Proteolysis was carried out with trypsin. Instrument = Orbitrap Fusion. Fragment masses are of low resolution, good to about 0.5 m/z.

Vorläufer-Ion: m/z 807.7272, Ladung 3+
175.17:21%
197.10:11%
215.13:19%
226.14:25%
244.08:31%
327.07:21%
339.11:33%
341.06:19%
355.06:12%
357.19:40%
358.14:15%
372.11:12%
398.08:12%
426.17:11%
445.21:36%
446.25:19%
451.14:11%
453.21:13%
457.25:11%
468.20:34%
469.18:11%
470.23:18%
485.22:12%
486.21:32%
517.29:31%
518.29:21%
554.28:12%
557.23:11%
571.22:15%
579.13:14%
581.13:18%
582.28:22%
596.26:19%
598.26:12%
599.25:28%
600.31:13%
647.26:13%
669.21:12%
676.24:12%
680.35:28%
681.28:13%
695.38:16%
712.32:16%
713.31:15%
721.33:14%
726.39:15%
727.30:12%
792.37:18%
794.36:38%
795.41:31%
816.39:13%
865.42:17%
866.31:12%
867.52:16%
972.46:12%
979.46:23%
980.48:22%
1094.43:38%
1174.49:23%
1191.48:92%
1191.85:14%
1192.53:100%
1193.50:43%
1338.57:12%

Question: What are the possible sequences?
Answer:
#1 ELNELIQNEFPDNANYTIQR, confident

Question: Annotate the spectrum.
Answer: 175.17 -> y(1), 215.13 -> a(2), 339.11 -> b(3)-H2O, 357.19 -> b(3), 468.20 -> b(4)-H2O, 486.21 -> b(4), 517.29 -> y(4), 582.28 -> b(5)-NH3, 596.26 -> y(10)^2, 599.25 -> b(5), 600.31 -> b(5) iso1, 680.35 -> y(5), 681.28 -> y(5) iso1, 695.38 -> b(6)-NH3, 712.32 -> b(6), 794.36 -> y(6), 865.42 -> y(7), 866.31 -> y(7) iso1, 979.46 -> y(8), 1094.43 -> y(9), 1174.49 -> y(10)-NH3, 1191.48 -> y(10), 1338.57 -> y(11)

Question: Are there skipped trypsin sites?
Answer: Zero missed sites.

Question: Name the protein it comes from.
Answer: DNA topoisomerase (ATP-hydrolyzing) (Tery_3961, Q10XN8), residues 804 to 823.

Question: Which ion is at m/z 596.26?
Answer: The ion y(10)^2 accounts for m/z 596.26: the last 10 residues (PDNANYTIQR), charge 2+.